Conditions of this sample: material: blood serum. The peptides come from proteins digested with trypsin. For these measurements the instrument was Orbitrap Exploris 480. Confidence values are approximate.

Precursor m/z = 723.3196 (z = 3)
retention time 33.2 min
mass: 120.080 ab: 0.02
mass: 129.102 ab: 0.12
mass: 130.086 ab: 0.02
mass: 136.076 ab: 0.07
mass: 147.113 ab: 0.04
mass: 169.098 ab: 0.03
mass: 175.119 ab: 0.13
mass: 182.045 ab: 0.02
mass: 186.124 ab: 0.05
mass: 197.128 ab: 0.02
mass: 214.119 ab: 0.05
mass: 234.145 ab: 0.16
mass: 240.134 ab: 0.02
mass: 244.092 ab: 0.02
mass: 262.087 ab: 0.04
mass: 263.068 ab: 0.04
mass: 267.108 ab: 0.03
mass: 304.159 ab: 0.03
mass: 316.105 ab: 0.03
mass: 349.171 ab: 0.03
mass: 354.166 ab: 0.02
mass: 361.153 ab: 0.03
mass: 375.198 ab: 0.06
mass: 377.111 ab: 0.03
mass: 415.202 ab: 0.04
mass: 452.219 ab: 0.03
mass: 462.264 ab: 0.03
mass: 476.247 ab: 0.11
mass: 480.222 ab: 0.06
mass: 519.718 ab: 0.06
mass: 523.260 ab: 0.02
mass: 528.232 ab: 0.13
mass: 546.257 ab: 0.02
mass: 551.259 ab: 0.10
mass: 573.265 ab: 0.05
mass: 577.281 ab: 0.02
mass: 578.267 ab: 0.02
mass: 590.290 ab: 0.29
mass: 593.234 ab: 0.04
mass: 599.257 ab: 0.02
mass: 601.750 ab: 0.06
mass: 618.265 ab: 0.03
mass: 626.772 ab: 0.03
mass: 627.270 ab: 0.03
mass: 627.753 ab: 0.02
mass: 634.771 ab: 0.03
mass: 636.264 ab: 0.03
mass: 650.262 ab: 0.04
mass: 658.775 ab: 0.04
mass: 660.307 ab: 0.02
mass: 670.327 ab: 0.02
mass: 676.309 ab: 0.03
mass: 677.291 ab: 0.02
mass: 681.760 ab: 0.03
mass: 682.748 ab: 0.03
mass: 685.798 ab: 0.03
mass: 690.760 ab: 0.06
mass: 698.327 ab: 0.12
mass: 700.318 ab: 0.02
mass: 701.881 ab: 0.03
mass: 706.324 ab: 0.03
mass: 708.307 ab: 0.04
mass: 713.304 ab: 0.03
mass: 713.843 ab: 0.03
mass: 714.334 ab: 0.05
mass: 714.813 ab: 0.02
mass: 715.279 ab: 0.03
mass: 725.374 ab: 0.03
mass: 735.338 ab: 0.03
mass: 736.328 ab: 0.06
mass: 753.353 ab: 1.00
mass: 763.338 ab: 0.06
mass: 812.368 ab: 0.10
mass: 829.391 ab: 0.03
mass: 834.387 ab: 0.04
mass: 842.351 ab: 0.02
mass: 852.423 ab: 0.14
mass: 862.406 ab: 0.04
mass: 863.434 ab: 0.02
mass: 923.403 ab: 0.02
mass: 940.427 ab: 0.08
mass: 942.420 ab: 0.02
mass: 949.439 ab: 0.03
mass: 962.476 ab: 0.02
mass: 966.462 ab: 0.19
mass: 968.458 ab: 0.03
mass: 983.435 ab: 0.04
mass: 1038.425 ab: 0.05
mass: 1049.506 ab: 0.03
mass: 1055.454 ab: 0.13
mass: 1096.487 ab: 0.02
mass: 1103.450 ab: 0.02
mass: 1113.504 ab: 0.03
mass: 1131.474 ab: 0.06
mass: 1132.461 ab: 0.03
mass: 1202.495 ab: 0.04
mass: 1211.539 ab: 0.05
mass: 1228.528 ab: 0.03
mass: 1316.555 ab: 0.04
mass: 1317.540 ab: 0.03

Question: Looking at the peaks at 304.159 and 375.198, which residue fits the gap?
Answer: The gap is 71.039, which matches alanine (A), residue mass 71.037.

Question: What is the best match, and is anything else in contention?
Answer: {"VNEHAFNQDM[+15.9949]NVYNTAER": "99%"}

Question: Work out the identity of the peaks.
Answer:
- 753.353: y6
- 590.290: y5
- 966.462: y8
- 852.423: y7
- 175.119: y1
- 528.232: b9^2
- 1055.454: b9
- 698.327: b6
- 476.247: y4
- 812.368: b7
- 551.259: b5
- 940.427: b8
- 136.076: Y immonium
- 601.750: b10^2
- 519.718: b9-17^2
- 375.198: y3
- 736.328: y6-17
- 480.222: b4
- 214.119: b2
- 186.124: a2
- 573.265: y5-17
- 1038.425: b9-17
- 262.087: int. M[+15.9949]N
- 593.234: b10-17^2
- 263.068: int. DM[+15.9949]
- 658.775: b11^2
- 708.307: b12^2
- 650.262: b11-17^2
- 1202.495: b10
- 949.439: y8-17
- 735.338: y6-18
- 304.159: y2
- 377.111: int. DM[+15.9949]N
- 267.108: int. EH
- 1049.506: y9-64
- 1113.504: y9
- 361.153: int. M[+15.9949]NV
- 1228.528: y10
- 1096.487: y9-17
- 244.092: int. NE
- 923.403: b8-17
- 523.260: a5
- 120.080: F immonium